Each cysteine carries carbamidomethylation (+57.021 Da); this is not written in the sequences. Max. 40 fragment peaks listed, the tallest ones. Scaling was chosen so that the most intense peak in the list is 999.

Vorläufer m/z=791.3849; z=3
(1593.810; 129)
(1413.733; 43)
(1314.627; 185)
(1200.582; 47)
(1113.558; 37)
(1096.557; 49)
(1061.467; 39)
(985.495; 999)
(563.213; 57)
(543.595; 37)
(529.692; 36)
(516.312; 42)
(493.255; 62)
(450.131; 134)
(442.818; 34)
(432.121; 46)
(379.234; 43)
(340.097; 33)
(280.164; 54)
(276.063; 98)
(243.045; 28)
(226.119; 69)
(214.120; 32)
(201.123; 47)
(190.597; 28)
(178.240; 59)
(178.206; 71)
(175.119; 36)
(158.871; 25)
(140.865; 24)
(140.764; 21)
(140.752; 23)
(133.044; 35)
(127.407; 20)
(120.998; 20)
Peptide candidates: {"SSCDIPVTVVNSQPQEDIVER": "strong, 90%"}
PTMs: only the fixed ones; Chemical formula: C98H162N28O38S; Calculated mass: 2371.1326 Da; Error: +0.1 ppm; Share of listed intensity explained: 70%; Bonds covered: 8 of 20; Measured neutral mass: 2371.133 Da; Order not shown by the fragments: S1-D4, P6-V10, P14-D17, I18-E20
Fragment ions:
(1593.810; 129) <unassigned>
(1413.733; 43) <unassigned>
(1314.627; 185) <y11>
(1200.582; 47) <y10>
(1113.558; 37) <y9>
(1096.557; 49) <unassigned>
(1061.467; 39) <unassigned>
(985.495; 999) <y8>
(563.213; 57) <b5>
(543.595; 37) <unassigned>
(529.692; 36) <unassigned>
(516.312; 42) <y4>
(493.255; 62) <y8²⁺>
(450.131; 134) <b4>
(442.818; 34) <unassigned>
(432.121; 46) <b4-H2O>
(379.234; 43) <unassigned>
(340.097; 33) <unassigned>
(280.164; 54) <unassigned>
(276.063; 98) <internal CD>
(243.045; 28) <unassigned>
(226.119; 69) <internal QP>
(214.120; 32) <internal VN>
(201.123; 47) <internal VT>
(190.597; 28) <unassigned>
(178.240; 59) <unassigned>
(178.206; 71) <unassigned>
(175.119; 36) <y1>
(158.871; 25) <unassigned>
(140.865; 24) <unassigned>
(140.764; 21) <unassigned>
(140.752; 23) <unassigned>
(133.044; 35) <immonium C(cam)>
(127.407; 20) <unassigned>
(120.998; 20) <unassigned>

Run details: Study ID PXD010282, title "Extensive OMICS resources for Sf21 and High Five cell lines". The study's record names Spodoptera frugiperda and Trichoplusia ni. Recorded for this sample: strain: High Five; material: cells; extract: tryptic peptides, high pH reversed-phase prefractionated; method: MaxQuant Andromeda peak list, HCD FTMS. Protein cleavage by trypsin. The software merged each recognised isotope cluster into one peak at charge 1.